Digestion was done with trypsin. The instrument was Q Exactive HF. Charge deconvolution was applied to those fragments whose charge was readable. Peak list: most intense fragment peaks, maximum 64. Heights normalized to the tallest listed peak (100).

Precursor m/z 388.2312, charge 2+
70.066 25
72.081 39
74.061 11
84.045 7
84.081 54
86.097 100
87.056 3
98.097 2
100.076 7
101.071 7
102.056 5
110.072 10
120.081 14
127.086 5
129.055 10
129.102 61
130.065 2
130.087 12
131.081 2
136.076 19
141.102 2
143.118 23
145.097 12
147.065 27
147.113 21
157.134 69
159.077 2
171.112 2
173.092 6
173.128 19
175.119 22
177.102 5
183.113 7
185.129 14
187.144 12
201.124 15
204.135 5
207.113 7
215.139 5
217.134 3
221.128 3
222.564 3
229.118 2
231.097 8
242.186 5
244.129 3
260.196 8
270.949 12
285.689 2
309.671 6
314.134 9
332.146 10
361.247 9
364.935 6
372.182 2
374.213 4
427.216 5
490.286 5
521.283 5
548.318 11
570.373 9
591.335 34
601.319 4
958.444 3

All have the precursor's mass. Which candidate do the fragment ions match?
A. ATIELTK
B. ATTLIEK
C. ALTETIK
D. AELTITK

C (ALTETIK). Count the b and y ions that match: 4 for A, 2 for B, 6 for C and 2 for D.

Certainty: 0.99
Ion assignments: 74.061 is imm T, 84.045 is imm E-H2O, 84.081 is imm K-NH3, 86.097 is imm L/I, 102.056 is imm E, 129.102 is y1-H2O+, 130.087 is y1-NH3+, 147.113 is y1+, 157.134 is a2+, 185.129 is b2+, 242.186 is y2-H2O+, 260.196 is y2+, 314.134 is int. TET-H2O, 332.146 is int. TET, 361.247 is y3+, 490.286 is y4+, 591.335 is y5+